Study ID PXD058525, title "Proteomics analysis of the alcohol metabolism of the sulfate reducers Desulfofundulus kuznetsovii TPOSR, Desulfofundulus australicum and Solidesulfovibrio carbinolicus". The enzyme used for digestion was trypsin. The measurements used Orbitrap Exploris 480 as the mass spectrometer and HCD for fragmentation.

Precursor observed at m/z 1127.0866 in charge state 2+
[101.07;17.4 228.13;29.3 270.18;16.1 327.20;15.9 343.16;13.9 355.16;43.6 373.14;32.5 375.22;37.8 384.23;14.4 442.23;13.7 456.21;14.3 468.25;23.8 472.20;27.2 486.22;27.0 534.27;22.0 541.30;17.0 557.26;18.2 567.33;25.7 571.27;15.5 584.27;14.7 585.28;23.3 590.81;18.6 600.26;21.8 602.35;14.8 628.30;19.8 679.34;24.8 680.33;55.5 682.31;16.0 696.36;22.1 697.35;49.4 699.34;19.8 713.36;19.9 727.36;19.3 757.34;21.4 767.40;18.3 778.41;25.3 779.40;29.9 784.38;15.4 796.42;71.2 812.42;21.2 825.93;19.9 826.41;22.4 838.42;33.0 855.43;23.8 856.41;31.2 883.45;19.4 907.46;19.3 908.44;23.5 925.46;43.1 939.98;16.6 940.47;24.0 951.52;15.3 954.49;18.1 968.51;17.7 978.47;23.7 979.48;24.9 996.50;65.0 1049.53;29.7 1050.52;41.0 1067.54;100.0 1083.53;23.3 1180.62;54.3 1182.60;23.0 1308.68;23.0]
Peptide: QTPEQIVEAALQEDVQVVGLS
Posterior probability: 99%
Close rivals: none
Calculated monoisotopic mass: 2252.1536 Da
Mass error: +2.2 ppm
Explained intensity: 61%
Backbone bonds with an ion: 11 of 20
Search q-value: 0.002
Specificity: one end was not made by the enzyme
Annotation:
ion	m/z
a1+	101.07
internal VQ	228.13
internal VGL	270.18
internal VQV	327.20
internal DVQ	343.16
internal PEQ	355.16
internal QED	373.14
y4+	375.22
internal AALQ	384.23
internal ALQE	442.23
b4+	456.21
internal PEQI	468.25
internal QEDV	472.20
internal LQED	486.22
b5+	584.27
y6+	602.35
b6-H2O+	679.34
b6-NH3+	680.33
internal PEQIVE	696.36
b6+	697.35
b7-H2O+	778.41
b7+	796.42
b8-H2O+	907.46
b8-NH3+	908.44
b8+	925.46
a9+	968.51
b9-NH3+	979.48
b9+	996.50
b10-H2O+	1049.53
b10-NH3+	1050.52
b10+	1067.54
b11+	1180.62
b12+	1308.68